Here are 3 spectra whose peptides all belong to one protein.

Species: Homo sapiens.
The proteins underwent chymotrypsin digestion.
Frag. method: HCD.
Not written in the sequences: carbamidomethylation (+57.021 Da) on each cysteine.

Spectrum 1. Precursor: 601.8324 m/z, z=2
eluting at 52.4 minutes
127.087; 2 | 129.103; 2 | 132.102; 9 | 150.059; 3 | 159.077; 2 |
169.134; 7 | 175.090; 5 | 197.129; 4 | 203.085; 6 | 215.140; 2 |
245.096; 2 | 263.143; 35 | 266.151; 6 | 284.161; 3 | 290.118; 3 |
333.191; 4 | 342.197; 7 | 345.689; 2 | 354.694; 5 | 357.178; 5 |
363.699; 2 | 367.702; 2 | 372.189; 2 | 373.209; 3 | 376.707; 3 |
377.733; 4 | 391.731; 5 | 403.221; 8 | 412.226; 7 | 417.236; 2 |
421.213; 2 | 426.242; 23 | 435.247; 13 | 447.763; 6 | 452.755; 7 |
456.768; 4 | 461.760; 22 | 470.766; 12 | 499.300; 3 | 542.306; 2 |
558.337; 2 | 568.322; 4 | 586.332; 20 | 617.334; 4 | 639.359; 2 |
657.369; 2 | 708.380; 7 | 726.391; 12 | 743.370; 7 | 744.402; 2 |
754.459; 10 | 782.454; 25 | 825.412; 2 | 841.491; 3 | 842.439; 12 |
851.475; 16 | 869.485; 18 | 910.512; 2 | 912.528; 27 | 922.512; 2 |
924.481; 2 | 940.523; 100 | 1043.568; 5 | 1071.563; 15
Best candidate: LRQTSPVSAML 0.99
Peak assignments: 132.102 is y1, 159.077 is internal-SA, 169.134 is internal-PV-CO, 175.090 is internal-AM-CO, 197.129 is internal-PV, 203.085 is internal-AM, 263.143 is y2, 266.151 is internal-SPV-H2O, 284.161 is internal-SPV, 290.118 is internal-SAM, 333.191 is b6-H2O(2+), 342.197 is b6(2+), 391.731 is b7(2+), 421.213 is y4, 426.242 is b8-H2O(2+), 435.247 is b8(2+), 461.760 is b9-H2O(2+), 470.766 is b9(2+), 499.300 is b4, 558.337 is a5, 568.322 is b5-H2O, 586.332 is b5, 617.334 is y6, 754.459 is a7, 782.454 is b7, 841.491 is a8, 851.475 is b8-H2O, 869.485 is b8, 912.528 is a9, 922.512 is b9-H2O, 940.523 is b9, 1043.568 is a10, 1071.563 is b10

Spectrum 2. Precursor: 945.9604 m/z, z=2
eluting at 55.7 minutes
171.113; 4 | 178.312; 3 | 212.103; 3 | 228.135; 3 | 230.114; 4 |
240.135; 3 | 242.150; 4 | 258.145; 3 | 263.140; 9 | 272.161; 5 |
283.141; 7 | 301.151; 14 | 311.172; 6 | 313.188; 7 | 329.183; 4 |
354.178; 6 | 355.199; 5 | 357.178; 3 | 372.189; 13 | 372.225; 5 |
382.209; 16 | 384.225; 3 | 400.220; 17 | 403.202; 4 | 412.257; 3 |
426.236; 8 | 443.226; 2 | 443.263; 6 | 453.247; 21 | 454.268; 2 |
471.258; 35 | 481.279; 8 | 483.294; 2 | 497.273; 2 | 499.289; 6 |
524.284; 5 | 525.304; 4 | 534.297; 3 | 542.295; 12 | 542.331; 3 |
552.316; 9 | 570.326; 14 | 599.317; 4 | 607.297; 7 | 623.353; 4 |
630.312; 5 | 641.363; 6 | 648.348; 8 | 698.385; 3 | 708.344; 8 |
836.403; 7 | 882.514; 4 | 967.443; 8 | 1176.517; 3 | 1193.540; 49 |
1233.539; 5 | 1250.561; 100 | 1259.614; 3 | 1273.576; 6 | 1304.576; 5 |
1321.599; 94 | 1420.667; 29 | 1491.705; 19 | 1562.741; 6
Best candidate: VASAAAVAGPEMQTGRNNF 0.99
Peak assignments: 171.113 is b2, 212.103 is internal-QT-H2O, 228.135 is internal-VAG, 230.114 is internal-QT, 240.135 is b3-H2O, 242.150 is internal-AAV, 258.145 is b3, 301.151 is internal-ASAA, 311.172 is b4-H2O, 313.188 is internal-AAAV, 329.183 is b4, 372.225 is a5, 382.209 is b5-H2O, 400.220 is b5, 443.263 is a6, 453.247 is b6-H2O, 471.258 is b6, 542.331 is a7, 552.316 is b7-H2O, 570.326 is b7, 607.297 is y5, 623.353 is b8-H2O, 641.363 is b8, 698.385 is b9, 708.344 is y6, 836.403 is y7, 967.443 is y8, 1176.517 is y10-NH3, 1193.540 is y10, 1233.539 is y11-NH3, 1250.561 is y11, 1304.576 is y12-NH3, 1321.599 is y12, 1420.667 is y13, 1491.705 is y14, 1562.741 is y15

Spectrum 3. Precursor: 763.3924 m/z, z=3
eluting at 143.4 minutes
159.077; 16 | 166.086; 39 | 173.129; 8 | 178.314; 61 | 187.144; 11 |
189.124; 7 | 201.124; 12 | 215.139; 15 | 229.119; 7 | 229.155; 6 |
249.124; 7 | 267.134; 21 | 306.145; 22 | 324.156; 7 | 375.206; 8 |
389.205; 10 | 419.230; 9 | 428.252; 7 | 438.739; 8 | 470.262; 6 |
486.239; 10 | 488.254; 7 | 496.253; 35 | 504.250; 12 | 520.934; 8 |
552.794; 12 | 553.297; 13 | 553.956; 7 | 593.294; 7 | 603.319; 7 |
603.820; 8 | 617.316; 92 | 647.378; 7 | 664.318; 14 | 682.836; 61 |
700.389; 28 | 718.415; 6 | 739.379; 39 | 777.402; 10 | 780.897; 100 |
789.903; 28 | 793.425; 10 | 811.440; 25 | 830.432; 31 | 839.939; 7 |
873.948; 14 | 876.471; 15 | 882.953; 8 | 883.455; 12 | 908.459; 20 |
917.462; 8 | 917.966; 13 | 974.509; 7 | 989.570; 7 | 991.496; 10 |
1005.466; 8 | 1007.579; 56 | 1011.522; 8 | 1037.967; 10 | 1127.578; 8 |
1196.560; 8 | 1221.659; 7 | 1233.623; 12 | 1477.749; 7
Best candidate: SGPREHIVDLEMLTVSSIGTF 0.99
Peak assignments: 159.077 is internal-GT, 166.086 is y1, 173.129 is internal-TV-CO, 187.144 is internal-LT-CO, 201.124 is internal-TV, 215.139 is internal-LT, 229.119 is internal-DL, 249.124 is y2-H2O, 267.134 is y2, 306.145 is y3-H2O, 324.156 is y3, 389.205 is b7(2+), 419.230 is y4-H2O, 438.739 is b8(2+), 496.253 is b9(2+), 552.794 is b10(2+), 553.297 is b10(2+) iso1, 593.294 is y6-H2O, 617.316 is b11(2+), 664.318 is b6, 682.836 is b12(2+), 739.379 is b13(2+), 777.402 is b7, 780.897 is b14-H2O(2+), 789.903 is b14(2+), 830.432 is b15-H2O(2+), 873.948 is b16-H2O(2+), 876.471 is b8, 882.953 is b16(2+), 883.455 is b16(2+) iso1, 917.462 is b17-H2O(2+), 917.966 is b17-H2O(2+) iso1, 991.496 is b9, 1011.522 is b19(2+), 1233.623 is b11, 1477.749 is b13

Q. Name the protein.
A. EGF-containing fibulin-like extracellular matrix protein 1 (EFEMP1, Q12805).

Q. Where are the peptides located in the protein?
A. VASAAAVAGPEMQTGRNNF (119-137), LRQTSPVSAML (439-449), SGPREHIVDLEMLTVSSIGTF (456-476).

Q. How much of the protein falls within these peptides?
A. 51 of the 493 residues, or 10%.